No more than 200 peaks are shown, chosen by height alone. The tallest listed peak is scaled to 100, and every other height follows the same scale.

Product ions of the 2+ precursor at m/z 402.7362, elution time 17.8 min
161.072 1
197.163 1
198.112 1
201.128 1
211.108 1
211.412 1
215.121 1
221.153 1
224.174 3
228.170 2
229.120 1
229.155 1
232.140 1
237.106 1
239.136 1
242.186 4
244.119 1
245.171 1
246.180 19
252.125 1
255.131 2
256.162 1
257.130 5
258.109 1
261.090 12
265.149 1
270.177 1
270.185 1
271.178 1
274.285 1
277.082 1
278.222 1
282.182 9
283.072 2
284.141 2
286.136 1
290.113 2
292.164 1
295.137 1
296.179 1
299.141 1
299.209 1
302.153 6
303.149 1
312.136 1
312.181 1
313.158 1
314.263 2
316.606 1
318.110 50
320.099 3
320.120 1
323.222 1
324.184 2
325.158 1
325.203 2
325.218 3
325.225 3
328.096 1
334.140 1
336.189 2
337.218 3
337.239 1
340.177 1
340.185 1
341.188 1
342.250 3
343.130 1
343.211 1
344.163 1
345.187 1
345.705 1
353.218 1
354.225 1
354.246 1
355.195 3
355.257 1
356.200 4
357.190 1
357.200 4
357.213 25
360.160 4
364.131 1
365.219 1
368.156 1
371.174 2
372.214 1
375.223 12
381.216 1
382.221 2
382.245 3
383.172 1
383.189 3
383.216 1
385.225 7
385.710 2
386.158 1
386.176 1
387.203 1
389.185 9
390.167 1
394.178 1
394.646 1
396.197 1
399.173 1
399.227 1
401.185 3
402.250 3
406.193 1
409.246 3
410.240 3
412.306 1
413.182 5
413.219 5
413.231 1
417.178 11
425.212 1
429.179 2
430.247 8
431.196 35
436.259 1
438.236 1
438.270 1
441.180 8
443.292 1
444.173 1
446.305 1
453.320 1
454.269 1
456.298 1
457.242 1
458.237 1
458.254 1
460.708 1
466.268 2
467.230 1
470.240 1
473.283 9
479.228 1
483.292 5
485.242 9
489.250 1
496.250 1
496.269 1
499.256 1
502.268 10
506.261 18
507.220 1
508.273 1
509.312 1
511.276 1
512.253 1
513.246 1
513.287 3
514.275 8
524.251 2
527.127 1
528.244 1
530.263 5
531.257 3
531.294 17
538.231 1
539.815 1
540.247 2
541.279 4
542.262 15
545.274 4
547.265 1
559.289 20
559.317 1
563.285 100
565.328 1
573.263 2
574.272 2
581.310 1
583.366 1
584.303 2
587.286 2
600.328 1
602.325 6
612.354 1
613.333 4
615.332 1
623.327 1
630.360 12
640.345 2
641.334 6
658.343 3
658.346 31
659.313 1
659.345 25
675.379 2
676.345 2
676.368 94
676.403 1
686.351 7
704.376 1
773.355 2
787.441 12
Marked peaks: y5 at 563.285; y6 at 676.368; GME internal at 318.110; LGME internal at 431.196; y6-NH3 at 659.345; y3-H2O at 357.213; b5 at 559.289; y2 at 246.180; y4 at 506.261; a5 at 531.294; b5-NH3 at 542.262; y3 at 375.223; ME internal at 261.090; GMEV internal at 417.178; b3-NH3 at 282.182; b4 at 430.247; b6-NH3 at 641.334; LGM internal at 302.153; b4-NH3 at 413.219; b2 at 242.186; y5-H2O at 545.274; MEV internal at 360.160; b5-H2O at 541.279; b2-H2O at 224.174; a4 at 402.250; y2-H2O at 228.170; b6-H2O at 640.345; y2-NH3 at 229.155; b3 at 299.209; EV internal at 229.120; EV-H2O internal at 211.108
Best candidate: KLGMEVK
Confidence: confident
Other possibilities: none found
PTMs: none | Mass error: +0.4 ppm | Species: Caulobacter vibrioides

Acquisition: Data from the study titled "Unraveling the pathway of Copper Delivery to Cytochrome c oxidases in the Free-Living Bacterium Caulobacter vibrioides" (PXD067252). Species of origin: Caulobacter vibrioides NA1000. Experimental condition: strain: NA1000; material: whole cells. enzyme=trypsin. The instrument used was timsTOF Pro.